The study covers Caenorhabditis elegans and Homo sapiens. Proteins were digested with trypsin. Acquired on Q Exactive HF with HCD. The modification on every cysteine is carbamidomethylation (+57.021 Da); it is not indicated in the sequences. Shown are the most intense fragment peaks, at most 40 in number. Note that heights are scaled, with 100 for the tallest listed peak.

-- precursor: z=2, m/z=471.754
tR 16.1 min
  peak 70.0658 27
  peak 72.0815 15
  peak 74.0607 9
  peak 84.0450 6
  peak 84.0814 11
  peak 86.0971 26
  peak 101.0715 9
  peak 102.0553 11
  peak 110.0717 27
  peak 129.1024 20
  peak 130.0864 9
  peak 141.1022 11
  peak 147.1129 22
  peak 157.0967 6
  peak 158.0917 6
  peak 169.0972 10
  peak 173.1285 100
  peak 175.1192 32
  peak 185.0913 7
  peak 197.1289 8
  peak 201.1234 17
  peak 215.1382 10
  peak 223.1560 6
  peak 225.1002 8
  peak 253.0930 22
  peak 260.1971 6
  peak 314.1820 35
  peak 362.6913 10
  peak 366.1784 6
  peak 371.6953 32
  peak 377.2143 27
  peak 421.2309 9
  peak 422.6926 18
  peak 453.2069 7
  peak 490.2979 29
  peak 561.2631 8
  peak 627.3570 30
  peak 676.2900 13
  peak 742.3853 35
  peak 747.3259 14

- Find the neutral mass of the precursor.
  Multiplying (m/z − 1.00728) by 2 gives a neutral mass of 941.493 Da.

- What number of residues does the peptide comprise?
  8 amino acid residues.

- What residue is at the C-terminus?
  R, that is, arginine.

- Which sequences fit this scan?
  1. TVDHITTR - confident

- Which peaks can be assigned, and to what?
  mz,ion
72.0815,imm. V
74.0607,a1
86.0971,imm. L/I
110.0717,imm. H
158.0917,y1-NH3
173.1285,a2
175.1192,y1
197.1289,IT-H2O internal
201.1234,b2
215.1382,IT internal
225.1002,DH-CO internal
253.0930,DH internal
314.1820,y5++
362.6913,y6-H2O++
366.1784,DHI internal
371.6953,y6++
377.2143,y3
421.2309,y7++
453.2069,b4
490.2979,y4
627.3570,y5
742.3853,y6

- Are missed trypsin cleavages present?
  Count: 0.

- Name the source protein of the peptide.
  Very long-chain specific acyl-CoA dehydrogenase, mitochondrial (acdh-12, Q19057, Caenorhabditis elegans), residues 327 to 334.